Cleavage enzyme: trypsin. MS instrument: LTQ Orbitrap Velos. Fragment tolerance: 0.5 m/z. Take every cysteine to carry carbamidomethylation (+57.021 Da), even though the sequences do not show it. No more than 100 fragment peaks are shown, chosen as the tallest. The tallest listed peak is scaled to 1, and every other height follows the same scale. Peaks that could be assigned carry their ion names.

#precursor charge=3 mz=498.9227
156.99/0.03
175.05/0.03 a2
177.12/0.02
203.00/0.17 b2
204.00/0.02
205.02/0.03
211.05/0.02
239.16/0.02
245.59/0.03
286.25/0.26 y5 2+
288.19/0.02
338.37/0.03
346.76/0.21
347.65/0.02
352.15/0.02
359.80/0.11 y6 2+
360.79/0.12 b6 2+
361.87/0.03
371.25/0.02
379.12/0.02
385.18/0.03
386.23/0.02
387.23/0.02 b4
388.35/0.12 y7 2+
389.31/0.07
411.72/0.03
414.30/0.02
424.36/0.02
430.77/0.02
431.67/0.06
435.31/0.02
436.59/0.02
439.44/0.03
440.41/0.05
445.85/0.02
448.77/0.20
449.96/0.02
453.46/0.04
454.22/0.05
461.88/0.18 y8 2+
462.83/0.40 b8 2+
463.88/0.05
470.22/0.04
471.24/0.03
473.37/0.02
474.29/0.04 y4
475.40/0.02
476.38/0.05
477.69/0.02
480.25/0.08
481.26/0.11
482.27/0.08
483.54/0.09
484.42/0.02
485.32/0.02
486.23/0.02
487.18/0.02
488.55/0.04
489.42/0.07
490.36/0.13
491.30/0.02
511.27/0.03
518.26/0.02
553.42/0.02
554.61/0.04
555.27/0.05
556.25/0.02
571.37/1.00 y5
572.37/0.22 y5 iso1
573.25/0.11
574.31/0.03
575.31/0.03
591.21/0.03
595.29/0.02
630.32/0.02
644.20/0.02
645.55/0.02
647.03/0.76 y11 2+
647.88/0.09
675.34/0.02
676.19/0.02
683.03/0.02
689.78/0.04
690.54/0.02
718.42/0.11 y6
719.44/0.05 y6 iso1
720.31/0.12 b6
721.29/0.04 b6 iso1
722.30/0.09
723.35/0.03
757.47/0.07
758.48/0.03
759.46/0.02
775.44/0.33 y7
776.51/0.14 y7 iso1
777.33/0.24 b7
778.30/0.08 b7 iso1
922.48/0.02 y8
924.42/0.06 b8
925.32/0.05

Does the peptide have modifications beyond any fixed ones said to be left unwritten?
None.

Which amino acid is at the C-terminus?
Residue: lysine (K).

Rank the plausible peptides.
SDPSWFGFPITLK
P(correct): 99%